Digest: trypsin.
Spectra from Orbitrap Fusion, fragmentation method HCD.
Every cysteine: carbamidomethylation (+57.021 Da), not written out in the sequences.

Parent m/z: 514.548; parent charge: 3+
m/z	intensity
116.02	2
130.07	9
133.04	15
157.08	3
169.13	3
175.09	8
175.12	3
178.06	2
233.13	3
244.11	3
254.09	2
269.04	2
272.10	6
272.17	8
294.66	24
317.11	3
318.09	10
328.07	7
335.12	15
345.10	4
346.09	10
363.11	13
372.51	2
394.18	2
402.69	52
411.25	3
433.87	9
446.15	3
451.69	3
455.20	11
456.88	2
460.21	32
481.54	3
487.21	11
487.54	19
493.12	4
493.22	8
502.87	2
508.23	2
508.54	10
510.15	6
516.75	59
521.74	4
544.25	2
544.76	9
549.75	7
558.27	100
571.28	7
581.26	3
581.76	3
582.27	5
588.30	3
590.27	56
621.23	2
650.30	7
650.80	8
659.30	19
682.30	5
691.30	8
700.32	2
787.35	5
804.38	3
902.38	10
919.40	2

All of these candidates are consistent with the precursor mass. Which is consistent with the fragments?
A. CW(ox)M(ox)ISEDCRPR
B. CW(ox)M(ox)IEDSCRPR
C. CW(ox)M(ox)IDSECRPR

Answer: C
Series b and y, matched ions: 11 for A, 11 for B and 13 for C.

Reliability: 90%
Labelled peaks: 558.27 (y9-CH4SO++) | 516.75 (y8++) | 590.27 (y9++) | 402.69 (y6++) | 460.21 (y7++) | 294.66 (y4++) | 659.30 (y10-CH4SO++) | 133.04 (a1+) | 335.12 (a2+) | 363.11 (b2+) | 508.54 (parent-H2O+++) | 902.38 (y7-NH3+) | 493.22 (parent-CH4SO+++) | 272.17 (y2+) | 691.30 (y10++) | 571.28 (y4-NH3+) | 510.15 (b3+) | 787.35 (y6-NH3+) | 682.30 (y10-H2O++) | 345.10 (b2-H2O+) | 588.30 (y4+) | 411.25 (y3-NH3+) | 175.12 (y1+) | 446.15 (b3-CH4SO+) | 581.76 (y9-NH3++) | 451.69 (y7-NH3++) | 581.26 (y9-H2O++) | 804.38 (y6+) | 394.18 (y6-NH3++) | 508.23 (y8-NH3++) | 700.32 (y5-NH3+) | 919.40 (y7+)